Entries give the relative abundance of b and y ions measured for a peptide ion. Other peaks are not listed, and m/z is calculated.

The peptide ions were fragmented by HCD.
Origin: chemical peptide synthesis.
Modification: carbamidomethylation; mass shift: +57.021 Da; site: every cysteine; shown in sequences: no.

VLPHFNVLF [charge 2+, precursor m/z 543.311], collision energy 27
166.0863	72 [y1]
213.1598	10 [b2]
279.1703	17 [y2]
354.6950	5 [b6++]
404.2292	7 [b7++]
447.2714	5 [b4]
594.3398	4 [b5]
708.3828	41 [b6]
807.4512	100 [b7]
873.4617	19 [y7]
920.5353	40 [b8]

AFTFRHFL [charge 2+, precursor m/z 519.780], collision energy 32
132.1019	8 [y1]
219.1128	22 [b2]
279.1703	15 [y2]
320.1605	4 [b3]
380.6981	14 [b6++]
410.7269	15 [y6++]
416.2292	7 [y3]
454.2323	13 [b7++]
484.2610	16 [y7++]
572.3303	9 [y4]
623.3300	21 [b5]
719.3987	31 [y5]
760.3889	39 [b6]
820.4464	100 [y6]
907.4573	5 [b7]
967.5148	11 [y7]

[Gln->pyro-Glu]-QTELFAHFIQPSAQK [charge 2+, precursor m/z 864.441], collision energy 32
147.1128	27 [y1]
213.0870	5 [b2]
275.1714	14 [y2]
342.1296	34 [b3]
346.2085	20 [y3]
433.2405	12 [y4]
455.2137	54 [b4]
528.2853	14 [y9++]
530.2933	100 [y5]
563.8038	5 [y10++]
602.2820	28 [b5]
637.3380	5 [y11++]
658.3519	7 [y6]
673.3192	11 [b6]
771.4359	17 [y7]
810.3781	58 [b7]
918.5043	27 [y8]
957.4465	50 [b8]
1055.5632	27 [y9]
1070.5305	49 [b9]
1126.6003	19 [y10]
1198.5891	74 [b10]
1273.6688	8 [y11]
1382.6740	6 [b12]
1453.7111	6 [b13]
1581.7697	4 [b14]

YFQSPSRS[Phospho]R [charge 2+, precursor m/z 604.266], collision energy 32
175.1190	56 [y1]
311.1390	100 [b2]
439.1976	62 [b3]
522.7347	16 [y8++]
526.2296	18 [b4]
682.3032	62 [y5]
769.3353	68 [y6]
897.3938	33 [y7]

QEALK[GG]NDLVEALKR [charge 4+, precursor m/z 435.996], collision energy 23
175.1190	2 [y1]
244.1712	7 [y4++]
258.1085	5 [b2]
303.2139	3 [y2]
308.6925	4 [y5++]
329.1456	5 [b3]
342.6874	6 [b5++]
353.2049	3 [y9+++]
358.2267	33 [y6++]
399.7089	2 [b6++]
414.7687	51 [y7++]
416.2980	3 [y3]
433.9175	37 [y10+++]
442.2296	9 [b4]
457.2223	2 [b7++]
471.6122	11 [y11+++]
472.2822	57 [y8++]
487.3351	10 [y4]
495.2912	22 [y12+++]
513.7643	1 [b8++]
529.3036	100 [y9++]
538.3054	3 [y13+++]
616.3777	21 [y5]
650.3726	9 [y10++]
684.3675	2 [b5]
715.4461	9 [y6]
828.5302	1 [y7]

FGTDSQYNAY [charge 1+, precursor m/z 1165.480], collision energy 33
205.0972	34 [b2]
253.1183	10 [y2]
306.1448	27 [b3]
421.1718	100 [b4]
508.2038	42 [b5]
636.2624	56 [b6]
799.3257	59 [b7]
913.3687	17 [b8]
984.4058	32 [b9]

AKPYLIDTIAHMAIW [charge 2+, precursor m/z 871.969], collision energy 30
200.1394	100 [b2]
205.0972	82 [y1]
297.1921	6 [b3]
318.1812	60 [y2]
520.2588	7 [y4]
573.3395	10 [b5]
612.3428	46 [b11++]
657.3177	31 [y5]
677.8630	52 [b12++]
686.4236	14 [b6]
713.3816	99 [b13++]
728.3549	20 [y6]
769.9236	28 [b14++]
772.4025	35 [y13++]
801.4505	9 [b7]
836.4500	7 [y14++]
841.4389	8 [y7]
942.4866	11 [y8]
1015.5823	17 [b9]
1057.5135	32 [y9]
1086.6194	20 [b10]
1170.5975	30 [y10]
1223.6783	13 [b11]
1283.6816	26 [y11]
1354.7188	10 [b12]
1425.7559	12 [b13]
1446.7450	12 [y12]
1543.7977	43 [y13]

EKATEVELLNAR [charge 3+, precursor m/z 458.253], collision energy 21
175.1190	3 [y1]
237.1452	11 [y4++]
246.1561	8 [y2]
258.1448	1 [b2]
280.1397	1 [b5++]
293.6872	22 [y5++]
329.6740	3 [b6++]
358.2085	3 [y6++]
360.1990	72 [y3]
394.1953	11 [b7++]
407.7427	4 [y7++]
430.2296	2 [b4]
450.7373	8 [b8++]
473.2831	100 [y4]
559.2722	21 [b5]
586.3671	70 [y5]
658.3406	15 [b6]
715.4097	31 [y6]
787.3832	35 [b7]
814.4781	1 [y7]
900.4673	14 [b8]

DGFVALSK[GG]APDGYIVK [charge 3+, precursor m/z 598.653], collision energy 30
147.1128	10 [y1]
173.0557	6 [b2]
246.1812	8 [y2]
320.1241	57 [b3]
359.2653	6 [y3]
396.2185	33 [y7++]
419.1925	11 [b4]
431.7371	3 [y8++]
490.2296	13 [b5]
552.8060	13 [y9++]
579.3501	15 [y5]
596.3220	35 [y10++]
603.3137	5 [b6]
652.8641	16 [y11++]
688.3826	18 [y12++]
690.3457	2 [b7]
737.9169	11 [y13++]
791.4298	100 [y7]
811.4510	2 [y14++]
862.4669	41 [y8]
932.4836	2 [b8]
1104.6047	5 [y9]
1191.6368	9 [y10]
1304.7208	1 [y11]

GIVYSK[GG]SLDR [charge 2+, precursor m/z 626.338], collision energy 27
171.1128	84 [b2]
175.1190	29 [y1]
270.1812	87 [b3]
290.1459	18 [y2]
366.7036	2 [y5++]
403.2299	11 [y3]
410.2196	11 [y6++]
433.2445	6 [b4]
490.2620	43 [y4]
491.7513	34 [y7++]
520.2766	7 [b5]
541.2855	21 [y8++]
732.3999	33 [y5]
762.4145	4 [b6]
819.4319	100 [y6]
982.4952	81 [y7]
1081.5636	16 [y8]

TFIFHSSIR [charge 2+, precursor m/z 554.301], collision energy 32
175.1190	15 [y1]
249.1234	80 [b2]
288.2030	3 [y2]
300.1666	25 [y5++]
362.2074	18 [b3]
373.7008	26 [y6++]
375.2350	7 [y3]
430.2429	32 [y7++]
462.2671	41 [y4]
503.7771	14 [y8++]
509.2758	2 [b4]
599.3260	64 [y5]
646.3348	2 [b5]
733.3668	1 [b6]
746.3944	100 [y6]
859.4785	60 [y7]
1006.5469	3 [y8]

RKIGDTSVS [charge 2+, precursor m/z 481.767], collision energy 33
106.0499	17 [y1]
205.1183	25 [y2]
285.2033	4 [b2]
285.6715	8 [b5++]
336.1954	7 [b6++]
379.7114	39 [b7++]
398.2874	8 [b3]
429.2456	21 [b8++]
455.3089	5 [b4]
570.3358	41 [b5]
671.3835	17 [b6]
758.4155	100 [b7]
857.4839	12 [b8]

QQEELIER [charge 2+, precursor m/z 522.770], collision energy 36
175.1190	65 [y1]
257.1244	7 [b2]
304.1616	58 [y2]
417.2456	67 [y3]
530.3297	69 [y4]
659.3723	54 [y5]
788.4149	100 [y6]
916.4734	9 [y7]